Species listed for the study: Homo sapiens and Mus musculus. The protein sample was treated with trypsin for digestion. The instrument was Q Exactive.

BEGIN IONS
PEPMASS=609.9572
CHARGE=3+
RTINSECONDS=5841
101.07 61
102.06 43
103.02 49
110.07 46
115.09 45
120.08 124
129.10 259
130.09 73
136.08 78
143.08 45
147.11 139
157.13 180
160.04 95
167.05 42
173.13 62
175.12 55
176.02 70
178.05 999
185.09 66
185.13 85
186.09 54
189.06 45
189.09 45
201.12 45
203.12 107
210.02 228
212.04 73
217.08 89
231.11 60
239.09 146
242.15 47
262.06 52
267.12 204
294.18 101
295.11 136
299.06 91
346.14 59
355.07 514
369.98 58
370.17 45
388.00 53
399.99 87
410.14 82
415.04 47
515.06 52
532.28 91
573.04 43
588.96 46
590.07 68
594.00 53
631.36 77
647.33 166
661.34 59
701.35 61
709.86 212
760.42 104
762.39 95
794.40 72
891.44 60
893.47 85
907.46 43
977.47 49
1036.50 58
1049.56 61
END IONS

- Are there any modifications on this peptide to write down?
  Yes, oxidation on M1.

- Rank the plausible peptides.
  M[+15.9949]FDPSGQGVVNKEEFK, confident, 99%

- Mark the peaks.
  y1 (147.11), y2 (294.18), y6 (794.40), y7 (893.47), y9 (1049.56), y12++ (661.34), y13++ (709.86), b2 (295.11), b3 (410.14), y1-H2O (129.10), y1-NH3 (130.09), y13-NH3++ (701.35), b2-CH4SO (231.11), b3-CH4SO (346.14), a2 (267.12), int PSGQ (370.17), immonium Q (101.07), immonium E (102.06), immonium F (120.08)

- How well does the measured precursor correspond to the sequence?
  Compared with the calculated m/z (609.9576), the error amounts to -0.6 ppm.

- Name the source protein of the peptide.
  Myosin regulatory light chain 2, atrial isoform (Myl7, Q9QVP4, Mus musculus), residues 113 to 128.

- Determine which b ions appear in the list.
  b2 and b3.

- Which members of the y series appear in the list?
  y1, y2, y6, y7, y9, y12 and y13.